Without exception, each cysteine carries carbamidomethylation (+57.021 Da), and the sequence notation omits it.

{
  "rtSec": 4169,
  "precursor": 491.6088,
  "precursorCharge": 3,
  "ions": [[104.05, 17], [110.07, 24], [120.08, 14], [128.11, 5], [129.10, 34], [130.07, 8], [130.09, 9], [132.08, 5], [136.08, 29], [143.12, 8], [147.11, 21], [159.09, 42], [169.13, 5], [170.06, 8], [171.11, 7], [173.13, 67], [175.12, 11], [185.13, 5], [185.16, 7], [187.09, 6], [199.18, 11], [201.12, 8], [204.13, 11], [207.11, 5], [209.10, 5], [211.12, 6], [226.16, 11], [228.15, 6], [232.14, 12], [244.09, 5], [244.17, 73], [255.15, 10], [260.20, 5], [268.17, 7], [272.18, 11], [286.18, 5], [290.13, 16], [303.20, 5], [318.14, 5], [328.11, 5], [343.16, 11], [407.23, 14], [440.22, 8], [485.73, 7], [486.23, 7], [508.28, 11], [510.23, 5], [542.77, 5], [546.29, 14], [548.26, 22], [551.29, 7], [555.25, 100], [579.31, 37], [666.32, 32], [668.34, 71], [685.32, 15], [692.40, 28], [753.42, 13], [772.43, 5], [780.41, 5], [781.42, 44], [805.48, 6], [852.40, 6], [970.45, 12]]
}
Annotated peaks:
  147.11 y1 +K
  244.17 y2 +P
  407.23 y3 +Y
  508.28 y4 +T
  579.31 y5 +A
  692.40 y6 +I
  805.48 y7 +L
  228.15 b2 +AR
  440.22 b4 +PD
  555.25 b5 +D
  668.34 b6 +I
  781.42 b7 +L
  129.10 y1-H2O
  130.09 y1-NH3
  226.16 y2-H2O
  211.12 b2-NH3
  753.42 a7
  185.13 internal-IA
  268.17 internal-IAT-H2O
  286.18 internal-IAT
  328.11 internal-PDD
  136.08 Imm-Y
Likeliest peptide: ARPDDILIATYPK
Reliability: near certain, 99%
Monoisotopic mass: 1471.8035 Da | Mass error: +0.7 ppm | Explained intensity: 52% | Cleavages seen: 10 of 12 | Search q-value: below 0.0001 | Residues the ladder does not order: A1-R2, P3-D4

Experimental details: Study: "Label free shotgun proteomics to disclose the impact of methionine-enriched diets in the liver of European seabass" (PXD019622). The sample was obtained from Dicentrarchus labrax. Conditions of this sample: material: liver; time: 85 days of feeding. Peptides were produced with trypsin as the protease. MS instrument: Q Exactive.